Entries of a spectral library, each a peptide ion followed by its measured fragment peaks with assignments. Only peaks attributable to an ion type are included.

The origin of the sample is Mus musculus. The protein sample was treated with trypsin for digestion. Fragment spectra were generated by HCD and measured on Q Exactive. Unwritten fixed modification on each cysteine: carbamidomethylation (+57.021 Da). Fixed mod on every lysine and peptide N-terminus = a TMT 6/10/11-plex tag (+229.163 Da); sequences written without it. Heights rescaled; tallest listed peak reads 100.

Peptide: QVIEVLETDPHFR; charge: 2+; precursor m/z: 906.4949
110.071	4	imm. H
112.087	1	imm. R-NH3
120.081	5	imm. F
158.092	1	y1-NH3
175.119	14	y1
207.124	3	internal-PH-CO
230.170	17	tag ion
235.118	19	internal-PH
243.133	1	internal-IE
285.134	1	internal-HF
305.160	2	y2-NH3
322.186	4	y2
330.233	8	a1
342.202	2	internal-VIE
358.228	28	b1
382.186	2	internal-PHF
429.301	6	a2
442.219	4	y3-NH3
457.296	20	b2
459.246	1	y3
538.287	2	y4-H2O
539.271	11	y4-NH3
542.385	2	a3
556.298	100	y4
570.380	11	b3
671.427	2	a4
699.422	21	b4
770.497	2	a5
772.372	2	y6
798.490	13	b5
911.574	6	b6
1014.498	2	y8
1040.616	4	b7
1113.567	2	y9
1141.665	1	b8
1238.680	2	b9-H2O
1242.608	3	y10
1256.691	10	b9
1355.692	3	y11
1454.760	3	y12
Confidence: confident

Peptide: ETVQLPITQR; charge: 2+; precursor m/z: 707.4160
101.071	11	imm. Q
102.055	8	imm. E
112.087	6	imm. R-NH3
158.092	10	y1-NH3
175.119	47	y1
230.170	100	tag ion
286.151	6	y2-NH3
331.217	15	a1
359.212	21	b1
387.198	8	y3-NH3
460.259	15	b2
559.328	14	b3
597.334	6	y5-NH3
614.361	13	y5
687.386	30	b4
800.470	23	b5
Confidence: confident

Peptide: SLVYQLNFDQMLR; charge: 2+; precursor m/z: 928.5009
101.071	13	imm. Q
104.053	6	imm. M
112.087	5	imm. R-NH3
120.081	27	imm. F
136.076	30	imm. Y
158.092	11	y1-NH3
175.119	55	y1
228.134	7	internal-LN
230.170	100	tag ion
244.093	6	internal-DQ
262.118	7	internal-NF
271.176	8	y2-NH3
288.202	5	y2
289.207	17	a1
292.129	9	internal-YQ
317.202	53	b1
402.291	23	a2
412.274	6	b2-H2O
419.242	6	y3
430.286	59	b2
501.359	14	a3
529.295	7	y4-H2O
529.354	55	b3
530.276	7	y4-NH3
547.301	69	y4
692.417	22	b4
792.484	6	a5
809.396	6	y6
820.475	33	b5
923.439	8	y7
933.561	11	b6
1036.521	14	y8
1047.606	10	b7
1164.583	11	y9
1309.702	10	b9
1327.645	28	y10
1426.713	15	y11
1539.798	8	y12
Confidence: confident

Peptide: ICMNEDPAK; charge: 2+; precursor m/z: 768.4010
102.055	2	imm. E
133.043	5	imm. C(cam)
230.170	91	tag ion
264.082	2	internal-CM-CO
292.078	2	internal-CM
315.259	23	a1
343.254	26	b1
376.275	34	y1
447.312	5	y2
475.286	4	a2
503.284	17	b2
526.353	2	y3-H2O
544.365	100	y3
606.330	4	a3
634.324	6	b3
659.392	5	y4
720.372	3	a4
748.368	7	b4
759.889	3	parent-NH3 2+
788.433	2	y5
849.414	5	a5
877.408	8	b5
902.476	4	y6
975.412	4	b6-NH3
992.436	53	b6
1033.512	3	y7
1160.521	2	b8
1193.549	7	y8
Confidence: confident